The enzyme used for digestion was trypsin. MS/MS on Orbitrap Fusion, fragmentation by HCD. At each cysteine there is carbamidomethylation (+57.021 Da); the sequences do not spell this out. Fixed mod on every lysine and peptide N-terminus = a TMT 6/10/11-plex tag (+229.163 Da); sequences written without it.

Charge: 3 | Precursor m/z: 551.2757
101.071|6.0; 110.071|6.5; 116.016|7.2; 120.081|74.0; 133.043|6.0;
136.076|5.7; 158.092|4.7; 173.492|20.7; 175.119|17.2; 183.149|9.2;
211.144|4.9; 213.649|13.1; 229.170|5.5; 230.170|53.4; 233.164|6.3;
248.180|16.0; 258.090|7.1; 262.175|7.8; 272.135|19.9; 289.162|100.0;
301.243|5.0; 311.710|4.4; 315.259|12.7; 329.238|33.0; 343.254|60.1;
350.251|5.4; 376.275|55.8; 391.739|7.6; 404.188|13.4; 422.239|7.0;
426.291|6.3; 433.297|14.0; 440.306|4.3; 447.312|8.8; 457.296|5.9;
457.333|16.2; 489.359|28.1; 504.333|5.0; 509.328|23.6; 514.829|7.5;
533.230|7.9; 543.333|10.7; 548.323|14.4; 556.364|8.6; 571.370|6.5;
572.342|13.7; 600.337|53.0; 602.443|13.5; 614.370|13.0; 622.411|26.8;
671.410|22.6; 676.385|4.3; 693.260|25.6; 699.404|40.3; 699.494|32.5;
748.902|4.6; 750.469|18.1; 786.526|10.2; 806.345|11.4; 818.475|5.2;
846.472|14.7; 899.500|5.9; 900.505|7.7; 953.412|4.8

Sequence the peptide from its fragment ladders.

The precursor ion (m/z 551.2757, charge 3+) has a neutral mass of 1650.805 Da.

The y-ion series, read from the C-terminus, with a start of 19.018 (water plus a proton):
y1 175.119: +156.101 = R
y2 289.162: +114.043 = N
y3 404.188: +115.026 = tentatively D
y4 533.230: +129.042 = E
y5 693.260: +160.030 = C(+57.02)
y6 806.345: +113.085 = L/I
y7 953.412: +147.067 = F
Intact peptide (MH+) less the final y ion: 698.40 = an unassigned stretch

b-ion series, N-terminus onward, starting at 1.007 (a proton):
b1 343.254: +342.247 = L/I with the terminal +229.16
b2 440.306: +97.052 = P
b3 600.337: +160.031 = C(+57.02)
b4 699.404: +99.067 = V
b5 846.472: +147.068 = F

So far the sequence reads LPCVFLCE<gap 115.026>NR, with masses in place of the unread parts. Mass does not tell L from I, so L stands for either.

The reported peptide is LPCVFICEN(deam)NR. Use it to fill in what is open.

Gap 115.026 -> N(deam) (115.027)
The whole peptide comes to 1650.806 Da, against 1650.805 measured.

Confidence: 99%
Explained peaks: 120.08: Imm-F | 133.04: Imm-C(cam) | 158.09: y1-NH3 | 175.12: y1 | 230.17: cleaved tag | 258.09: PC internal | 272.14: y2-NH3 | 289.16: y2 | 315.26: a1 | 343.25: b1 | 404.19: y3 | 440.31: b2 | 533.23: y4 | 572.34: a3 | 600.34: b3 | 671.41: a4 | 693.26: y5 | 699.40: b4 | 806.35: y6 | 818.48: a5 | 846.47: b5 | 953.41: y7